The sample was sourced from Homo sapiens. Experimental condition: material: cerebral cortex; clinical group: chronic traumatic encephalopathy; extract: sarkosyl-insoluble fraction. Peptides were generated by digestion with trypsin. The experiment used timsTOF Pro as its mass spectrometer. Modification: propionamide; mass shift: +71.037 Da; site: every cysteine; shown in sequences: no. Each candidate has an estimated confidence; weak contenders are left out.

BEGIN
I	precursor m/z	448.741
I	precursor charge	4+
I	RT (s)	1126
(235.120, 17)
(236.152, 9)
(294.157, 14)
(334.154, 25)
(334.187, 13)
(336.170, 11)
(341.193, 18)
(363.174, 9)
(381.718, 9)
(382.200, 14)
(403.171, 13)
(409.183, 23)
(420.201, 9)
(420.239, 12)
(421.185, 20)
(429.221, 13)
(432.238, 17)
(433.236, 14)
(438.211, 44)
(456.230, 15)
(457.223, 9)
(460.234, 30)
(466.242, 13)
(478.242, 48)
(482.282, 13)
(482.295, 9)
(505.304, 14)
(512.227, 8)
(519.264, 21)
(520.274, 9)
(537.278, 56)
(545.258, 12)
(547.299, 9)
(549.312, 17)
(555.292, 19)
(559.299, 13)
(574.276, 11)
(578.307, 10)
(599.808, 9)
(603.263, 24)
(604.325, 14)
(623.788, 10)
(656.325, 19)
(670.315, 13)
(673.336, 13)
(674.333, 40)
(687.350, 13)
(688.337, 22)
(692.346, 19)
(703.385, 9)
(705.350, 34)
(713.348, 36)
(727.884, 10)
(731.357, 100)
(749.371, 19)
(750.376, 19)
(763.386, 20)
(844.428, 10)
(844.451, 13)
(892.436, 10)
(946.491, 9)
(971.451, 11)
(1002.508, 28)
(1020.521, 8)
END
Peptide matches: unidentified
Neutral mass: 1790.935 Da